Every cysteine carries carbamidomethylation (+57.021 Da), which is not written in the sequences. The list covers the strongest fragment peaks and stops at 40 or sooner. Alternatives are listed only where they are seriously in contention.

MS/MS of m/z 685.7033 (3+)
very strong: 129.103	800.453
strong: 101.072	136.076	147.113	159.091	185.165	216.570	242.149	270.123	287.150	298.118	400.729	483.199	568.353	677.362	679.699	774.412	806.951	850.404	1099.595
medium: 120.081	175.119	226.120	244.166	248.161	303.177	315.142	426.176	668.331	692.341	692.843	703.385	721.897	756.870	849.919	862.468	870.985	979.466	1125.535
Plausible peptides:
1. QWQGITNKGELPQVEVTK: 90%
Share of listed intensity explained: 55%
Protein's organism: Mus musculus
Measured neutral mass: 2054.088 Da
Order taken from the database: Q1-W2, G4-I5, T6-K8, G9-L11, P12-V16
Fragment assignments: 101.072: a1 | 129.103: y1-H2O | 147.113: y1 | 159.091: W immonium | 226.120: internal PQ | 248.161: y2 | 287.150: a2 | 298.118: b2-NH3 | 400.729: y7 2+ | 426.176: b3-NH3 | 483.199: b4-NH3 | 679.699: precursor-H2O 3+ | 721.897: y13 2+ | 800.453: y7 | 806.951: y15 2+ | 862.468: y16-NH3 2+ | 870.985: y16 2+ | 1099.595: y10 | 1125.535: b10-NH3

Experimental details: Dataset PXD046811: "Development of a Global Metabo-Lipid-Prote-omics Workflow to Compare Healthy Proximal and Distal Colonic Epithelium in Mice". The sample originates from Mus musculus. Proximal and distal colonic epithelium of healthy wild-type mice were compared using a combined metabolomics, lipidomics and proteomics workflow. Each colon region was sampled from four mice in three biopsies each. The proteomics data are label-free. MTBE/MeOH/NH4Cl extraction; protein pellet lysed in urea, reduced, alkylated, trypsin digested, C18 desalted; nanoLC Q Exactive HF-X, DDA, positive mode. Conditions of this sample: genotype: wild type; health: healthy. Proteins were digested with trypsin. Acquisition: HCD on Q Exactive HF-X.